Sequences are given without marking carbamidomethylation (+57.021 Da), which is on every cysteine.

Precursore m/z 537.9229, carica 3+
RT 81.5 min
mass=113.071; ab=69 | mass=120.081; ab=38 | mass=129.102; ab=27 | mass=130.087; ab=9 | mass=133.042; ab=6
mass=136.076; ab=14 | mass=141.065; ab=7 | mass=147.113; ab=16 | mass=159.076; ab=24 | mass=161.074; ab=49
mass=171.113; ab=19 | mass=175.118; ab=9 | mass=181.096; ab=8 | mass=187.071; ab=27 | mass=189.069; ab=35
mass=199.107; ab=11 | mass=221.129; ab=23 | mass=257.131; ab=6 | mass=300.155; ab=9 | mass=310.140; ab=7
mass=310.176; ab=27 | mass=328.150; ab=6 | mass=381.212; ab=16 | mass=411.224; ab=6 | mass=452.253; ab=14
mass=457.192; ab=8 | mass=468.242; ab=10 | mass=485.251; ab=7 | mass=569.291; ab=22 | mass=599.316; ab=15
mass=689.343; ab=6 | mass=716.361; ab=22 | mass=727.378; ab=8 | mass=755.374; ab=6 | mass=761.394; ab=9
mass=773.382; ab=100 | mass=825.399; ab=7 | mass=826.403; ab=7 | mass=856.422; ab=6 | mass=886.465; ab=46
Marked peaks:
- y1+, 147.113
- y2+, 310.176
- y3+, 381.212
- y4+, 452.253
- y5+, 599.316
- y6+, 727.378
- y7+, 856.422
- b2+, 187.071
- b3+, 300.155
- y1-H2O+, 129.102
- y1-NH3+, 130.087
- a2+, 159.076
- int(PTE-H2O), 310.140
- int(PTE), 328.150
- int(PTEE), 457.192
- imm(F), 120.081
- imm(Y), 136.076
Candidate sequences:
1. DALPTEEEQFAAYK: 0.99
Chemical formula: C72H106N16O26; Theoretical neutral mass: 1610.7464 Da; Mass error: +0.3 ppm; Matched intensity: 36%; Bond coverage: 9 of 13; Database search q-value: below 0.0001; Species: Escherichia coli; Residues the ladder does not order: D1-A2, P4-E7
Probable co-eluting peptide: GMLGFTGTYK/2 at m/z 537.77, with b2+ 189.069, y3+ 411.224, y4+ 468.242, y5+ 569.291, y6+ 716.361, y7+ 773.382, y8+ 886.465

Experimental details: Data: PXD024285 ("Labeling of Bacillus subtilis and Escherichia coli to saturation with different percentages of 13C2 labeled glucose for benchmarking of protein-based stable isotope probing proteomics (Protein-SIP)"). Organisms in this study: Escherichia coli and Bacillus subtilis subsp. subtilis 6051-HGW. Sample details: strain: K12; material: cells; medium: M9 minimal medium with glucose; treatment: glucose-2-13C labeling; dose: 0% 13C2 glucose (natural abundance). The peptides result from digestion with trypsin. Mass spectrometer Q Exactive Plus, fragmentation HCD.